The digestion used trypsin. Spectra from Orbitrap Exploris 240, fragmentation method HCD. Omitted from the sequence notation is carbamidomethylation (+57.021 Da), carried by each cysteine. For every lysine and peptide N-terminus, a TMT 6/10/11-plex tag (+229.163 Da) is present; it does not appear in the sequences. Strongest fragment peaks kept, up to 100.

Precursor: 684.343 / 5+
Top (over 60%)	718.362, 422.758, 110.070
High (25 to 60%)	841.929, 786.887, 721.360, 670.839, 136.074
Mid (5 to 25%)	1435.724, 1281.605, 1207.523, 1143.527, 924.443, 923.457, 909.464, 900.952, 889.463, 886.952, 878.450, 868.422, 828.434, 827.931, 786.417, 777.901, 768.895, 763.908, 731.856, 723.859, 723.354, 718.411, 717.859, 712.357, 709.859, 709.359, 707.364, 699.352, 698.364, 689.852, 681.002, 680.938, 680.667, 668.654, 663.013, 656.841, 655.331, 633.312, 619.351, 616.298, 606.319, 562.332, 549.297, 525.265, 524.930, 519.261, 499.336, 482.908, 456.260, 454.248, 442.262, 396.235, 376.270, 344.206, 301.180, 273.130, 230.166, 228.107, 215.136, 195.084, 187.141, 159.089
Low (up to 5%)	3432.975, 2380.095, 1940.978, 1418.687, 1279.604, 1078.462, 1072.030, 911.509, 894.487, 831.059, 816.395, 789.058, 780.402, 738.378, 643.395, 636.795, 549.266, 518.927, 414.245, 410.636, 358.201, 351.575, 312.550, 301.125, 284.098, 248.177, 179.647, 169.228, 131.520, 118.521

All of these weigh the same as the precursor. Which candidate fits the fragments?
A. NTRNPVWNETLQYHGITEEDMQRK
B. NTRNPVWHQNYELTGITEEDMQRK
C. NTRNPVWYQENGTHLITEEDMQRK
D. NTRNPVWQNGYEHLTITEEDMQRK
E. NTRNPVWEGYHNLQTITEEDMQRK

Option: A; peptide: NTRNPVWNETLQYHGITEEDMQRK.

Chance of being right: 99%
Peak identities:
m/z 110.070: Imm-H
m/z 136.074: Imm-Y
m/z 159.089: Imm-W
m/z 187.141: internal TL-CO
m/z 195.084: internal HG
m/z 215.136: internal TL
m/z 230.166: cleaved tag
m/z 273.130: internal WN-CO
m/z 301.125: internal WN
m/z 301.180: b3^2+
m/z 344.206: b1
m/z 358.201: b4^2+
m/z 376.270: y1
m/z 396.235: y4^2+
m/z 456.260: b6^2+
m/z 524.930: y11^3+
m/z 525.265: y11^3+ iso1
m/z 549.297: b7^2+
m/z 606.319: b8^2+
m/z 633.312: y8^2+
m/z 643.395: y3-NH3
m/z 670.839: b9^2+
m/z 680.667: b15^3+
m/z 680.938: prec-NH3^5+
m/z 681.002: b15^3+ iso1
m/z 689.852: y9^2+
m/z 698.364: b4-NH3
m/z 709.359: y10-H2O^2+
m/z 709.859: y10-H2O^2+ iso1
m/z 712.357: b10-H2O^2+
m/z 718.362: y10^2+
m/z 721.360: b10^2+
m/z 768.895: b11-H2O^2+
m/z 777.901: b11^2+
m/z 786.887: y11^2+
m/z 841.929: b12^2+
m/z 868.422: y12^2+
m/z 889.463: y5-NH3
m/z 894.487: b6-NH3
m/z 911.509: b6
m/z 923.457: b13^2+
m/z 1418.687: y10-NH3
m/z 1435.724: y10